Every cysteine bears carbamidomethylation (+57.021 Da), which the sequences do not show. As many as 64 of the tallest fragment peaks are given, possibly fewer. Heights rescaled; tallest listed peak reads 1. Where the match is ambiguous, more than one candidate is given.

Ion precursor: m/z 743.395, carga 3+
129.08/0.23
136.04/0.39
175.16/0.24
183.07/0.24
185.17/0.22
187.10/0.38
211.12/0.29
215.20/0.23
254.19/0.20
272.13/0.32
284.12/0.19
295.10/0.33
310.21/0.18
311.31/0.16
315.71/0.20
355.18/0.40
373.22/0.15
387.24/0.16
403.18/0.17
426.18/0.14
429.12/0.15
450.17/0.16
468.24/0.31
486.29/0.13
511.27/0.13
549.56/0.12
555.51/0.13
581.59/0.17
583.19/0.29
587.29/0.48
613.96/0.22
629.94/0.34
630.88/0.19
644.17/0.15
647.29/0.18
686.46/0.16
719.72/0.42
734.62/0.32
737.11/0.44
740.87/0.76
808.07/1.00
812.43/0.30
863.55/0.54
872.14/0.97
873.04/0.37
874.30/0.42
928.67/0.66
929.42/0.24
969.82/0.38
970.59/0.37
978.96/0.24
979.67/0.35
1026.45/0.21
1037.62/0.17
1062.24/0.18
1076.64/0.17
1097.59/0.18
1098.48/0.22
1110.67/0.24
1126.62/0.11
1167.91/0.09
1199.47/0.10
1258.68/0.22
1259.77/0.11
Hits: {"GTLTLQGDALSQADVNLKMPR": "99%"}
Formula: C94H162N28O32S
Calculated monoisotopic mass: 2227.1631 Da
Backbone bonds with an ion: 7 of 20
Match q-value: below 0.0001
Protein: Protein rogdi homolog (Rogdi, Q3TDK6)
Protein positions: 73-93
Order not fixed by the main ion series: G1-T4, G7-L10, S11-N16, L17-K18, M19-P20
Fragment matches:
  175.16 y1
  254.19 y2-H2O or b3-H2O
  272.13 y2 or b3
  355.18 b4-H2O
  373.22 b4
  403.18 y3
  468.24 b5-H2O
  486.29 b5
  629.94 y11++
  644.17 y5
  686.46 y12++ or b14++
  808.07 y15++
  872.14 y16++
  928.67 y17++
  978.96 y18++ or b19++
  1026.45 y9-NH3 or y19-H2O++
  1258.68 y11
  1259.77 y11 M+1

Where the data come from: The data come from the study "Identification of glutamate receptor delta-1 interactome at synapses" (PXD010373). Origin (species): Mus musculus. Experimental condition: strain: Swiss; material: brain synaptic membrane fraction; time: postnatal day 15; extract: immunoprecipitation, on-bead tryptic digest. The protease here was trypsin. Fragment spectra were generated by HCD and measured on Orbitrap Fusion Lumos. Fragment m/z values are accurate only to about 0.5.